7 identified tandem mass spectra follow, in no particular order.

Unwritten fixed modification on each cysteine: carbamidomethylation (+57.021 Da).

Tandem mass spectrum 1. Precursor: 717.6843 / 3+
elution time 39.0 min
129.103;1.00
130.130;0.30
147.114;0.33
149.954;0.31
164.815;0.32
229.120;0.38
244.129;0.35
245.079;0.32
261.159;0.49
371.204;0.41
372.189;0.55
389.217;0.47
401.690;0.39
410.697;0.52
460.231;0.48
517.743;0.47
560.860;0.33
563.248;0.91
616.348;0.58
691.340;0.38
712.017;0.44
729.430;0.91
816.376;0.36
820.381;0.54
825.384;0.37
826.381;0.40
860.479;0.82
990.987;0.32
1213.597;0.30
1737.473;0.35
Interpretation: GRMSMKEVDEQMLNIQNK, probability 99%
Formula: C87H151N27O30S3 | Monoisotopic mass: 2150.0282 Da | Precursor mass error: +1.3 ppm | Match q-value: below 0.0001 | Residues whose order the peaks leave open: G1-M5, E10-Q11
Assigned peaks:
mz,ion
129.103,y1-18
147.114,y1
229.120,int. EV
244.129,y2-17
245.079,int. DE
261.159,y2
371.204,y3-18
372.189,y3-17
389.217,y3
401.690,b7-18^2
410.697,b7^2
460.231,b8^2
517.743,b9^2
563.248,b5
616.348,y5
691.340,b6
712.017,parent-17^3
729.430,y6
816.376,b14-18^2
820.381,b7
825.384,b14^2
860.479,y7

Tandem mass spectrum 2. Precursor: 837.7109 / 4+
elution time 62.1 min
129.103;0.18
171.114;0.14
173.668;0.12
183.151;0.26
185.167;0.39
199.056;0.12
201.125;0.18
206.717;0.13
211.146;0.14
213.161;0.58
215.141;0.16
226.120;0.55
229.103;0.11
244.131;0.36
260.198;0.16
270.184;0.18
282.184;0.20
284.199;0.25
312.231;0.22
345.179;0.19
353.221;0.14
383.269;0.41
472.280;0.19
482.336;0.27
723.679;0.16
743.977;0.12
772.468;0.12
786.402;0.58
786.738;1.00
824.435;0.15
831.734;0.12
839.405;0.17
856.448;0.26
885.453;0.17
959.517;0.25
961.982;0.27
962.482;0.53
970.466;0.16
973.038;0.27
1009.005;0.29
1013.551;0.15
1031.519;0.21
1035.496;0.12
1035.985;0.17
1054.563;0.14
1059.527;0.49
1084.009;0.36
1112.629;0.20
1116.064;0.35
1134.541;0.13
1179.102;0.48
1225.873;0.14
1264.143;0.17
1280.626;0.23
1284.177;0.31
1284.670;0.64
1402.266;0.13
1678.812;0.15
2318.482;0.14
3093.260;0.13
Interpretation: VLVAVLSVPLPSLHPEFDRFVETDKSPVEK, probability 90%
Formula: C155H247N37O45 | Monoisotopic mass: 3346.8177 Da | Precursor mass error: -1.0 ppm | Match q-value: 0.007 | Protein: Eukaryotic translation initiation factor 3 subunit A (LOC113502878, A0A7E5WI27) | Species: Trichoplusia ni | Residues whose order the peaks leave open: V1-L2, L6-V8, P9-L10, P11-H14, P15-S26, P27-K30
Assigned peaks:
mz,ion
129.103,y1-18
185.167,a2
213.161,b2
270.184,int. VAV
284.199,int. LVA
312.231,b3
345.179,int. TDK
383.269,b4
472.280,y4
482.336,b5
786.402,y20^3
786.738,y20^3 isotope
856.448,y22^3
961.982,y16^2
962.482,y16^2 isotope
1179.102,y20^2
1284.177,y22^2
1284.670,y22^2 isotope

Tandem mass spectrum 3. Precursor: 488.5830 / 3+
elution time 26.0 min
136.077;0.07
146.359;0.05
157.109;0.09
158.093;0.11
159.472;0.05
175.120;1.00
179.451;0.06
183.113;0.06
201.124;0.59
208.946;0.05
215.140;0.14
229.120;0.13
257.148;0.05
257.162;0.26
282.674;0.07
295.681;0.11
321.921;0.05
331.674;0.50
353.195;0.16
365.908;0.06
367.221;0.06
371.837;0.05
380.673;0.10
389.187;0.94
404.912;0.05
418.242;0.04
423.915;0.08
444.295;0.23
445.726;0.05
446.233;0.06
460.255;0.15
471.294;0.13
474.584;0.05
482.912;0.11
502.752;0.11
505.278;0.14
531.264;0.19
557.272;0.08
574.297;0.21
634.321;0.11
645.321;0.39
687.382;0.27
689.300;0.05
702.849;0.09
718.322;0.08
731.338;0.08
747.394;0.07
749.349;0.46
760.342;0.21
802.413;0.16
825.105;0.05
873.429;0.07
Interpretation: RRAYDDINGLDR, probability 99%
Formula: C60H98N22O21 | Monoisotopic mass: 1462.7277 Da | Precursor mass error: -0.4 ppm | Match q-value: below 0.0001 | Protein: Metastasis-associated protein MTA3 (LOC113504993, A0A7E5WRR6) | Species: Trichoplusia ni | Residues whose order the peaks leave open: A3-D5, L10-D11
Assigned peaks:
mz,ion
136.077,imm(Y)
157.109,b2^2
158.093,y1-17
175.120,y1
201.124,int. DI-28
229.120,int. DI
331.674,b5^2
367.221,b3-17
380.673,b6-17^2
389.187,b6^2
445.726,b7^2
460.255,y4
482.912,parent-17^3
502.752,b8^2
531.264,b9^2
557.272,y5-17
574.297,y5
645.321,b11^2
687.382,y6
760.342,b6-17
802.413,y7
873.429,b7-17

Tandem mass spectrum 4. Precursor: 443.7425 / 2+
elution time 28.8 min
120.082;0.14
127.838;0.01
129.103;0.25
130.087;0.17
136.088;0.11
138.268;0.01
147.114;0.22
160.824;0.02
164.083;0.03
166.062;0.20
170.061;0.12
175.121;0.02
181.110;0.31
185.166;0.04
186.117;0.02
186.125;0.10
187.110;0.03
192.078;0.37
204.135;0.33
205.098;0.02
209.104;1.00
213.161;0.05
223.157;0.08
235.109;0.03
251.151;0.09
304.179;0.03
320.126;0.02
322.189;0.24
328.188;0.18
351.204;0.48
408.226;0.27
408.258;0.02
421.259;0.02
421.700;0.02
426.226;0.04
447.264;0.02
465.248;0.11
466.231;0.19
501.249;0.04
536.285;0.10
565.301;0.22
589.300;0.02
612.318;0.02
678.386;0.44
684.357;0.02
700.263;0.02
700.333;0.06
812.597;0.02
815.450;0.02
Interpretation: AHLVDFGK, probability 99%
Formula: C41H63N11O11 | Monoisotopic mass: 885.4709 Da | Precursor mass error: -0.5 ppm | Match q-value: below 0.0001 | Protein: NADH dehydrogenase [ubiquinone] iron-sulfur protein 3, mitochondrial (LOC113505291, A0A7E5WTW0) | Species: Trichoplusia ni | Residues whose order the peaks leave open: none
Assigned peaks:
mz,ion
120.082,imm(F)
129.103,y1-18
130.087,y1-17
147.114,y1
181.110,a2
185.166,int. LV-28
186.125,y2-18
187.110,y2-17
204.135,y2
205.098,int. FG
209.104,b2
213.161,int. LV
223.157,int. HL-28
251.151,int. HL
304.179,b3-18
320.126,int. DFG
322.189,b3
328.188,int. LVD
351.204,y3
408.226,y7^2
421.259,b4
465.248,int. HLVD
466.231,y4
536.285,b5
565.301,y5
678.386,y6
815.450,y7

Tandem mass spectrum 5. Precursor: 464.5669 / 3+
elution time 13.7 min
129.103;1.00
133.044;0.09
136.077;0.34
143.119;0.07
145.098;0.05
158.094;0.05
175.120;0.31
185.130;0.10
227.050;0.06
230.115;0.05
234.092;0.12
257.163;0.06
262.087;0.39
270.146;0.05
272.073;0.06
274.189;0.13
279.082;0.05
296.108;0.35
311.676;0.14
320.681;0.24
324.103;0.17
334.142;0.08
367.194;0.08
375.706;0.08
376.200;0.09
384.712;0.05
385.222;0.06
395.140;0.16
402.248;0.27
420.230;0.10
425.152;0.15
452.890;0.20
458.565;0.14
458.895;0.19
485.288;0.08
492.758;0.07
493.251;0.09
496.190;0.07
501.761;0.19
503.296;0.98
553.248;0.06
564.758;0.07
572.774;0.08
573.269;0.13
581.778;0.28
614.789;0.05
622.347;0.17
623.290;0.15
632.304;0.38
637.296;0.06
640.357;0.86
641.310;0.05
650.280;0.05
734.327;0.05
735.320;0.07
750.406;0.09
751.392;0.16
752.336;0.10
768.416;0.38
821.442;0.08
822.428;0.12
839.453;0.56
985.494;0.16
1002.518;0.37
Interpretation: KTCYAQHTQVR, probability 99%
Formula: C58H94N20O18S | Monoisotopic mass: 1390.6776 Da | Precursor mass error: +0.9 ppm | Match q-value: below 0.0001 | Protein: Small ribosomal subunit protein eS1 (LOC113498677, A0A7E5W2S7) | Species: Trichoplusia ni | Residues whose order the peaks leave open: none
Assigned peaks:
mz,ion
133.044,imm(C(cam))
136.077,imm(Y)
158.094,y1-17
175.120,y1
230.115,int. TQ
234.092,int. TC-28
257.163,y2-17
262.087,int. TC
274.189,y2
296.108,int. CY-28
311.676,y5-18^2
320.681,y5^2
324.103,int. CY
375.706,y6-18^2
376.200,y6-17^2
384.712,y6^2
385.222,y3-17
395.140,int. CYA
402.248,y3
420.230,y7^2
425.152,int. TCY
458.565,parent-18^3
458.895,parent-17^3
485.288,y4-18
492.758,y8-18^2
493.251,y8-17^2
496.190,int. TCYA
501.761,y8^2
503.296,y4
553.248,b4
572.774,y9-18^2
573.269,y9-17^2
581.778,y9^2
622.347,y5-18
632.304,y10^2
640.357,y5
734.327,b6-18
735.320,b6-17
750.406,y6-18
751.392,y6-17
768.416,y6
821.442,y7-18
822.428,y7-17
839.453,y7
985.494,y8-17
1002.518,y8

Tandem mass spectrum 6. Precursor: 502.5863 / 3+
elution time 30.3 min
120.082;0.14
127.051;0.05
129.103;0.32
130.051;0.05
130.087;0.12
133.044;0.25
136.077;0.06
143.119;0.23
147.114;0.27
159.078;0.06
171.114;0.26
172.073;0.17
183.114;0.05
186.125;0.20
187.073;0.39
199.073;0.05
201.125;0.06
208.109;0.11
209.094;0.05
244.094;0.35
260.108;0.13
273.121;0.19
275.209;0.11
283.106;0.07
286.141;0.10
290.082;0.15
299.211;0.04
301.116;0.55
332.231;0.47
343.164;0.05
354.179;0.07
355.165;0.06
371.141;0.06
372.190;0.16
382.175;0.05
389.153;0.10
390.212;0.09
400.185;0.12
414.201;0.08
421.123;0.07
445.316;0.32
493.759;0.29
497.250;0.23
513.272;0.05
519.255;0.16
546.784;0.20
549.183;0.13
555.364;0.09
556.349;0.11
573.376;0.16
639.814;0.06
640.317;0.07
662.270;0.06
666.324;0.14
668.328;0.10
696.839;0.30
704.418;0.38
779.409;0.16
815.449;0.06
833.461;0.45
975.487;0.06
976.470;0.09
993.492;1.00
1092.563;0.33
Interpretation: LGGGEVCEMQIGKK, probability 99%
Formula: C62H108N18O21S2 | Monoisotopic mass: 1504.7378 Da | Precursor mass error: -0.5 ppm | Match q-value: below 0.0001 | Protein: RE1-silencing transcription factor-like isoform X4 (LOC113493546, A0A7E5VGK3) | Species: Trichoplusia ni | Residues whose order the peaks leave open: G4-E5
Assigned peaks:
mz,ion
129.103,y1-18
130.087,y1-17
133.044,imm(C(cam))
143.119,a2
147.114,y1
159.078,int. GE-28
171.114,b2
172.073,int. GGG
186.125,int. GK
187.073,int. GE
244.094,int. GGE
260.108,int. VC
275.209,y2
286.141,int. GEV
290.082,int. CE
299.211,int. IGK
301.116,int. GGGE
332.231,y3
343.164,int. GGEV
371.141,int. EVC-18
389.153,int. EVC
414.201,b5
421.123,int. CEM
445.316,y4
497.250,y8^2
513.272,b6
546.784,y9^2
549.183,int. CEMQ
556.349,y5-17
573.376,y5
639.814,y11^2
640.317,y11^2 isotope
668.328,y12^2
696.839,y13^2
704.418,y6
815.449,y7-18
833.461,y7
975.487,y8-18
976.470,y8-17
993.492,y8
1092.563,y9

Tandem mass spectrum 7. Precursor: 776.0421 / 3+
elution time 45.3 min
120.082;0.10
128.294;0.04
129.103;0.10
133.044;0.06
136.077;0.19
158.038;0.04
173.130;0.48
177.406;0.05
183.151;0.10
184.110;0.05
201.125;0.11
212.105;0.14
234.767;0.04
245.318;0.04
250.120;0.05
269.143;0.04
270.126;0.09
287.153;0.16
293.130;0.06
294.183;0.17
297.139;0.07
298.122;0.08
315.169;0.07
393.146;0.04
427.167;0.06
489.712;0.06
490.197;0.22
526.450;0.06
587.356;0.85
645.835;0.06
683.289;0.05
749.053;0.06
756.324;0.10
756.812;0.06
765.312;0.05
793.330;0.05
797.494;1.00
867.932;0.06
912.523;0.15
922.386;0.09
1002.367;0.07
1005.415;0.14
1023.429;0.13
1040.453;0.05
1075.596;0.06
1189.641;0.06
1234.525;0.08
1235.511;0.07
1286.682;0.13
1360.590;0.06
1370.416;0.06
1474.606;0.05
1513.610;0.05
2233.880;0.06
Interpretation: QWEEQHTTPNYDPIPTLTR, probability 90%
Formula: C103H152N28O34 | Monoisotopic mass: 2325.1026 Da | Precursor mass error: +0.8 ppm | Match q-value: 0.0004 | Protein: Protein mahjong isoform X1 (LOC113492348, A0A7E5VBG2) | Species: Trichoplusia ni | Residues whose order the peaks leave open: Q1-T8, P13-I14, P15-R19
Assigned peaks:
mz,ion
136.077,imm(Y)
184.110,int. PN-28
212.105,int. PN
287.153,a2
294.183,y5^2
297.139,b2-18
298.122,b2-17
393.146,int. NYD
427.167,b3-17
490.197,int. PNYD
587.356,y5
683.289,b5-18
756.324,b12-18^2
756.812,b12-17^2
797.494,y7
912.523,y8
922.386,b7-17
1023.429,b8-17
1040.453,b8
1075.596,y9
1189.641,y10
1234.525,b10-17
1286.682,y11

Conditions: Material from Trichoplusia ni was analysed. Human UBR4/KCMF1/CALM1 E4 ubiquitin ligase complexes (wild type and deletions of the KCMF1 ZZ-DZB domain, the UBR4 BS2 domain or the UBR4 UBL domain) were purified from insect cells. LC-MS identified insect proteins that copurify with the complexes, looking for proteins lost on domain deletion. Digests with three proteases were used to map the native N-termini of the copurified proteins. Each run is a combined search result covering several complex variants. Conditions of this sample: strain: High Five cells; material: purified recombinant human UBR4/KCMF1/CALM1 complex with copurified insect proteins; extract: HisTrap affinity and size-exclusion purification. Peptides were generated by digestion with trypsin. Mass spectrometer: Orbitrap Exploris 480. Fragmentation method: HCD.